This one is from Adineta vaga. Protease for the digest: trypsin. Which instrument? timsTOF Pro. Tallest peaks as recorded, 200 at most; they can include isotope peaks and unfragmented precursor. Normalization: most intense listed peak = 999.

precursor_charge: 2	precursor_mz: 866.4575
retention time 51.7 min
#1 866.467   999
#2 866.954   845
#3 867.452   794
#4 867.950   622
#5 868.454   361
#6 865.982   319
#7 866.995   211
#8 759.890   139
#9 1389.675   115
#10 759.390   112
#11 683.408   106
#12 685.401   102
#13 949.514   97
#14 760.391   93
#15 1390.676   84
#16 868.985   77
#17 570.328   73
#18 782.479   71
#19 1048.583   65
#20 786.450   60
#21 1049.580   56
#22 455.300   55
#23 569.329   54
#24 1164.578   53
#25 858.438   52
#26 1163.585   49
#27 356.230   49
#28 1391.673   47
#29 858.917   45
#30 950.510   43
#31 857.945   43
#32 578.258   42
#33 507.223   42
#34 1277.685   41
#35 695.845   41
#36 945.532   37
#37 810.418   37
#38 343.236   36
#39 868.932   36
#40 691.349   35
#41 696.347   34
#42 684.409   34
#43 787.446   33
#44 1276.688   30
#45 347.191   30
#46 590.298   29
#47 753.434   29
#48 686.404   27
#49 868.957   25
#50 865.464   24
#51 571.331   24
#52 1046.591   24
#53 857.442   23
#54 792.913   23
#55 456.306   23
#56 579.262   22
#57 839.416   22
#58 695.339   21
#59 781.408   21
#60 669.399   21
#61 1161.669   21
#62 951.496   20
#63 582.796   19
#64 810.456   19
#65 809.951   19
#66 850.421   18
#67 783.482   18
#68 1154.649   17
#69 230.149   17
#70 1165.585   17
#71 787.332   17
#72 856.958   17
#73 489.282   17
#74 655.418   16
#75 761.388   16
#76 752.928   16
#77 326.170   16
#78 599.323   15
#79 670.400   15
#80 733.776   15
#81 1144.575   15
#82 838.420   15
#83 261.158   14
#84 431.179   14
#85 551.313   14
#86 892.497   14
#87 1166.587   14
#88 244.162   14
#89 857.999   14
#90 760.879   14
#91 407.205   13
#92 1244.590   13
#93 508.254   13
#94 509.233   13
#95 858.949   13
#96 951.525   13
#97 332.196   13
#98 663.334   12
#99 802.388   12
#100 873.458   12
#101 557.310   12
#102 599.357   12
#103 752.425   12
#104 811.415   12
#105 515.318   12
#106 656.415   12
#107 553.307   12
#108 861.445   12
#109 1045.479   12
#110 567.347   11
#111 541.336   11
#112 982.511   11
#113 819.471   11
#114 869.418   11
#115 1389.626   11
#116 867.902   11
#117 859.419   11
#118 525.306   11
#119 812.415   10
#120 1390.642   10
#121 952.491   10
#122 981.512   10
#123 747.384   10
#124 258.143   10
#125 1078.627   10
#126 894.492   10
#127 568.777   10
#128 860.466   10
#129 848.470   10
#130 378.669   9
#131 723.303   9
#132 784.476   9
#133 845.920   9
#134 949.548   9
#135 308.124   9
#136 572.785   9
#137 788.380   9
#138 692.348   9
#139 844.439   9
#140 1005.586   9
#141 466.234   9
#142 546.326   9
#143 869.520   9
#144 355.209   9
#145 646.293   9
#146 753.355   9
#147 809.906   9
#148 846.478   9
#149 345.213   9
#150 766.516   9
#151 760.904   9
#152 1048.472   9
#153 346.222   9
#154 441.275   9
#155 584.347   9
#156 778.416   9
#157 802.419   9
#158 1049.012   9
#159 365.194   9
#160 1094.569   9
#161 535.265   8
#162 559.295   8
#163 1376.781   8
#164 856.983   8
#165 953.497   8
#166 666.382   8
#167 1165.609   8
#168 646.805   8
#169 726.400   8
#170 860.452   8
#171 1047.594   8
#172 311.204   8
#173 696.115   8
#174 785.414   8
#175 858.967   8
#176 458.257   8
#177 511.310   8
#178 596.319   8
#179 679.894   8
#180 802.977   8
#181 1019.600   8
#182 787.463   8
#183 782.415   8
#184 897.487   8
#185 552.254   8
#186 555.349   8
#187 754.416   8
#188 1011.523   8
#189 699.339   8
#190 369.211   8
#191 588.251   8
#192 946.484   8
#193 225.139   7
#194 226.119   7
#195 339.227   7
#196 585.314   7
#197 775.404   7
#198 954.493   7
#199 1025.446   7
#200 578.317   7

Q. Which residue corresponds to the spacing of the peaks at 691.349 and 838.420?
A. A difference of 147.071 is observed; it matches phenylalanine (F), residue mass 147.068.

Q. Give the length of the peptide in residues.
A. Length: 15 residues.

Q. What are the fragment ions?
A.
m/z 347.19: y3+ +AEK
m/z 507.22: y4+ +C(+57.02)
m/z 578.26: y5+ +A
m/z 691.35: y6+ +L
m/z 838.42: y7+ +F
m/z 951.50: y8+ +I
m/z 1163.59: y10+ +PD
m/z 646.81: y11++ +E
m/z 1389.68: y12+ +P
m/z 695.34: y12++
m/z 759.39: y13++ +K
m/z 809.91: y14++ +T
m/z 343.24: b3+ +LTK
m/z 569.33: b5+ +PE
m/z 666.38: b6+ +P
m/z 781.41: b7+ +D
m/z 894.49: b8+ +I
m/z 1154.65: b10+ +FL
m/z 258.14: y2-H2O+
m/z 551.31: b5-H2O+
m/z 541.34: a5+
m/z 857.44: precursor-H2O++
m/z 857.95: precursor-NH3++
m/z 326.17: int(PDI)
m/z 332.20: int(FLA)
m/z 699.34: int(PEPDIF)
m/z 579.26: y5+ isotope
m/z 692.35: y6+ isotope
m/z 759.89: y13++ isotope
m/z 760.39: y13++ 2nd isotope
m/z 782.42: b7+ isotope
m/z 952.49: y8+ isotope
m/z 953.50: y8+ 2nd isotope
m/z 954.49: y8+ 3rd isotope
m/z 1390.68: y12+ isotope
m/z 1391.67: y12+ 2nd isotope

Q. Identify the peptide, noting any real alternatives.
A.
- LTKPEPDIFLAC(+57.02)AEK (0.99)

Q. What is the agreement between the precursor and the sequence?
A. The theoretical m/z is 866.4529, which gives an error of +5.3 ppm.

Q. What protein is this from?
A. Uncharacterized protein (XAT740_LOCUS11172, A0A814DVD2, Adineta ricciae), residues 475 to 489; it is shared, with other genes numbering 8.

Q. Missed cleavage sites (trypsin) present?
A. None were missed.

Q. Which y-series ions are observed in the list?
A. y3, y4, y5, y6, y7, y8, y10, y11, y12, y13 and y14.